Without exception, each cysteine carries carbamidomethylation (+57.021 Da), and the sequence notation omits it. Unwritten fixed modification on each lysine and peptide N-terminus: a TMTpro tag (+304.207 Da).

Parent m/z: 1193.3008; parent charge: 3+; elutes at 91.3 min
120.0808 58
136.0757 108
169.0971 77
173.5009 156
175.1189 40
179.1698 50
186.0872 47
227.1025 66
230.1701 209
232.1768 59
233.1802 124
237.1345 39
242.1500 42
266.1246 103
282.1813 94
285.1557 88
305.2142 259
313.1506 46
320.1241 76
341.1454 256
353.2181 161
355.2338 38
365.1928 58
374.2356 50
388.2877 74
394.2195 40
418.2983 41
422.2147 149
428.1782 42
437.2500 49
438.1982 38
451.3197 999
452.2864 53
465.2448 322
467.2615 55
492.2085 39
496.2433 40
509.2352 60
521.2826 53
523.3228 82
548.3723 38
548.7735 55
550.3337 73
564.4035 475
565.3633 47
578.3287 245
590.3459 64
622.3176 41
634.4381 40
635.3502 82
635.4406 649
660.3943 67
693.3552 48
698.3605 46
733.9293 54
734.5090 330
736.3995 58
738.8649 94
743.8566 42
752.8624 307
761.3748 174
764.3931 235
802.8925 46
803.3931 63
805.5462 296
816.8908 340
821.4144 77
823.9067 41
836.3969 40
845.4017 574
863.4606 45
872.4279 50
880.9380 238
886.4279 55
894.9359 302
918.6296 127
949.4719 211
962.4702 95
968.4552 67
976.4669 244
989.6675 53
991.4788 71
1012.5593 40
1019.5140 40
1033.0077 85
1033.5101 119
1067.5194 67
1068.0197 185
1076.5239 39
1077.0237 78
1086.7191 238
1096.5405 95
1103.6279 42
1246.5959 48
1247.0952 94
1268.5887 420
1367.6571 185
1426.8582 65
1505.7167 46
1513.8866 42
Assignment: CIGEGQFGDVHQGVYLSPENPALAVAIK (99%)
Formula: C148[13C]14H255N37[15N]4O47S | Calculated mass: 3576.8896 Da | Backbone bonds with an ion: 24 of 27 | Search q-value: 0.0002
Peak annotations: 451.3197: y1 | 564.4035: y2 | 635.4406: y3 | 734.5090: y4 | 805.5462: y5 | 918.6296: y6 | 989.6675: y7 | 1086.7191: y8 | 1426.8582: y11 | 1513.8866: y12 | 465.2448: b1 | 578.3287: b2 | 635.3502: b3 | 764.3931: b4 | 821.4144: b5 | 949.4719: b6 | 1096.5405: b7 | 1268.5887: b9 | 1367.6571: b10 | 752.8624: b11(2+) | 816.8908: b12(2+) | 845.4017: b13(2+) | 894.9359: b14(2+) | 976.4669: b15(2+) | 1033.0077: b16(2+) | 1076.5239: b17(2+) | 1246.5959: b20(2+) | 743.8566: b11-H2O(2+) | 836.3969: b13-H2O(2+) | 886.4279: b14-NH3(2+) | 1067.5194: b17-H2O(2+) | 1068.0197: b17-NH3(2+) | 437.2500: a1 | 550.3337: a2 | 736.3995: a4 | 169.0971: internal PA | 186.0872: internal GQ | 227.1025: internal PE | 237.1345: internal VH | 242.1500: internal AVA | 266.1246: internal HQ | 282.1813: internal PAL | 285.1557: internal QGV | 320.1241: internal FGD | 341.1454: internal PEN | 353.2181: internal PALA | 355.2338: internal ALAV | 365.1928: internal VHQ | 422.2147: internal VHQG | 428.1782: internal SPEN | 438.1982: internal PENP | 452.2864: internal PALAV | 509.2352: internal PENPA | 523.3228: internal PALAVA | 622.3176: internal PENPAL | 120.0808: immonium F | 136.0757: immonium Y | 305.2142: intact tag | 1033.5101: b16(2+)+i | 1077.0237: b17(2+)+i | 1247.0952: b20(2+)+i

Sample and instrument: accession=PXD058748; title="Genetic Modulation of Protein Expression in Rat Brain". This one is from Rattus norvegicus. Sample details: material: whole brain. Peptides were generated by digestion with trypsin. The peptide ions were fragmented by HCD; the mass spectrometer was Orbitrap Fusion.